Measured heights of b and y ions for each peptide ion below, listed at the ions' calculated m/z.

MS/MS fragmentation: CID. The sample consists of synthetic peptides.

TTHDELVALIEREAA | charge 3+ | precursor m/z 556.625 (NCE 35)
161.092 1 y2
203.103 1 b2
228.098 1 b4(2+)
288.143 1 y5(2+)
290.135 1 y3
340.162 1 b3
344.685 4 y6(2+)
349.161 1 b6(2+)
398.695 3 b7(2+)
401.227 7 y7(2+)
434.214 9 b8(2+)
436.745 6 y8(2+)
446.236 9 y4
455.188 6 b4
486.280 10 y9(2+)
490.756 43 b9(2+)
542.822 11 y10(2+)
547.298 34 b10(2+)
575.278 31 y5
584.231 1 b5
607.343 1 y11(2+)
611.819 10 b11(2+)
664.856 1 y12(2+)
688.362 22 y6
689.870 15 b12(2+)
697.315 2 b6
733.386 4 y13(2+)
754.391 100 b13(2+)
789.910 75 b14(2+)
796.384 3 b7
801.446 5 y7
867.421 9 b8
872.484 2 y8
971.552 1 y9
980.505 8 b9
1084.636 1 y10
1093.589 1 b10

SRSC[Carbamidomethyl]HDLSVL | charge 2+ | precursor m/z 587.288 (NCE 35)
231.170 5 y2
244.140 1 b2
314.635 1 b5(2+)
318.202 2 y3
331.172 1 b3
342.190 1 y6(2+)
372.148 26 b6(2+)
422.205 1 y7(2+)
428.690 69 b7(2+)
431.286 3 y4
465.721 1 y8(2+)
472.206 100 b8(2+)
491.203 4 b4
521.740 87 b9(2+)
543.772 1 y9(2+)
546.313 1 y5
628.262 11 b5
683.372 2 y6
743.289 17 b6
843.403 1 y7
856.373 24 b7
930.435 2 y8
943.405 11 b8
1042.474 2 b9

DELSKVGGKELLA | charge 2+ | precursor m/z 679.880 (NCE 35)
203.139 4 y2
245.077 41 b2
316.223 2 y3
344.205 1 y7(2+)
358.161 18 b3
365.193 1 b7(2+)
445.193 31 b4
445.266 31 y4
457.751 7 b9(2+)
457.787 7 y9(2+)
501.303 10 y10(2+)
522.272 8 b10(2+)
557.845 40 y11(2+)
573.288 29 b5
573.361 29 y5
578.814 35 b11(2+)
622.366 100 y12(2+)
630.382 14 y6
635.356 94 b12(2+)
672.356 42 b6
687.404 21 y7
729.378 22 b7
786.399 56 b8
786.472 56 y8
914.494 36 b9
914.567 36 y9
1001.599 25 y10
1043.537 11 b10
1114.683 4 y11
1156.621 21 b11
1243.726 1 y12
1269.705 1 b12

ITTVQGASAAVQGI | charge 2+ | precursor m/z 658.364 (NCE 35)
189.123 1 y2
215.139 1 b2
316.187 1 b3
317.182 20 y3
415.255 8 b4
416.250 12 y4
487.287 19 y5
543.314 28 b5
558.325 29 y6
600.335 7 b6
645.357 100 y7
671.372 43 b7
716.394 5 y8
758.404 19 b8
773.415 23 y9
829.441 16 b9
900.479 16 b10
901.474 30 y10
999.547 34 b11
1000.542 21 y11
1101.590 1 y12
1127.605 16 b12
1184.627 4 b13
1202.638 1 y13

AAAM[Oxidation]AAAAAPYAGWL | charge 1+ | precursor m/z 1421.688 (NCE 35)
432.191 1 b5
446.240 1 y4
503.228 4 b6
574.265 10 b7
609.303 1 y5
645.302 26 b8
706.356 87 y6
716.340 53 b9
777.393 41 y7
813.392 2 b10
848.430 10 y8
919.467 9 y9
976.456 17 b11
990.504 5 y10
1047.493 36 b12
1061.542 3 y11
1104.514 20 b13
1208.577 5 y12
1279.614 6 y13
1290.594 100 b14
1350.651 1 y14

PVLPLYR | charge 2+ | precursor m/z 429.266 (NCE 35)
175.119 10 y1
197.128 47 b2
310.213 38 b3
331.205 7 y5(2+)
338.182 4 y2
380.739 4 y6(2+)
451.266 3 y3
520.349 3 b5
548.319 100 y4
661.403 81 y5
683.413 7 b6
760.472 7 y6